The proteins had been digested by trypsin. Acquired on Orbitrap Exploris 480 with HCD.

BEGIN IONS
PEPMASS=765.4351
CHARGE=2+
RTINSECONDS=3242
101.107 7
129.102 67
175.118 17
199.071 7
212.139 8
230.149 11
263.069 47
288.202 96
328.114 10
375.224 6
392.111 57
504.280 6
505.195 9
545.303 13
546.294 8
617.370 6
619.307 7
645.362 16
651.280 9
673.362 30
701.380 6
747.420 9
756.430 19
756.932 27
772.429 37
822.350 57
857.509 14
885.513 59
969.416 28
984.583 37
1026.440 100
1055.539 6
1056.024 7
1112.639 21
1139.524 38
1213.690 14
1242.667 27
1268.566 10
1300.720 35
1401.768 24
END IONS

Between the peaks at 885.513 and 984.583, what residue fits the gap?
gap=99.070; residue=valine (V); residue mass=99.068

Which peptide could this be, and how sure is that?
KTSTQVLVQAADLR, high, 99%

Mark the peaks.
101.107: a1, 175.118: y1, 212.139: b2-H2O, 230.149: b2, 288.202: y2, 545.303: y5, 645.362: b6, 673.362: y6, 756.430: precursor-H2O(2+), 756.932: precursor-H2O(2+) isotope, 772.429: y7, 857.509: b8, 885.513: y8, 984.583: y9, 1112.639: y10, 1213.690: y11, 1242.667: b12, 1300.720: y12, 1401.768: y13
Likely co-fragmented peptide: M[+15.9949]DELGFGNC[+57.0215]TNTR, charge 2, m/z 765.82; its peaks: 263.069: b2, 392.111: b3, 505.195: b4, 822.350: y7, 969.416: y8, 1026.440: y9, 1139.524: y10, 1268.566: y11